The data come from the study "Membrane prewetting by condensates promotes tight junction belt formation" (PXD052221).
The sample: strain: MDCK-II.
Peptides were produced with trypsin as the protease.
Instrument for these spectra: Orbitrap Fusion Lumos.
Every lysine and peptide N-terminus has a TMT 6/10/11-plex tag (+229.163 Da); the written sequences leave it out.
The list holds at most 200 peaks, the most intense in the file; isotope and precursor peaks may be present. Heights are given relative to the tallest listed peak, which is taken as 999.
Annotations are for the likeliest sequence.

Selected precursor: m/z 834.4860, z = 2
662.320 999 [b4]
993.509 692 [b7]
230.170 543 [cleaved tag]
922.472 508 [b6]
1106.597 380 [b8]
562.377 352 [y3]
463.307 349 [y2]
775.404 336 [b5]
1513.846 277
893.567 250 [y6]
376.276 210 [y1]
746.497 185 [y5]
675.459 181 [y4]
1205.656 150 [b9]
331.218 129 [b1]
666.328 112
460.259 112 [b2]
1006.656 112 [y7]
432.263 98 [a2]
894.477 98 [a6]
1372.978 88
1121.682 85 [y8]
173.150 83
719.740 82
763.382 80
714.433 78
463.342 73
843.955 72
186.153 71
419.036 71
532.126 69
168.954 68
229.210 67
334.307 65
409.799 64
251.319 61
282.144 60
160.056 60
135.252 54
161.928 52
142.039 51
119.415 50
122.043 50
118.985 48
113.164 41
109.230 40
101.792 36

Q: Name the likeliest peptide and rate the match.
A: {"TESDIFAIVSK": "secure"}

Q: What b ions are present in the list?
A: b1, b2, b4, b5, b6, b7, b8 and b9.

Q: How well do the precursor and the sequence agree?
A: The error is +1.6 ppm relative to the theoretical m/z of 834.4846.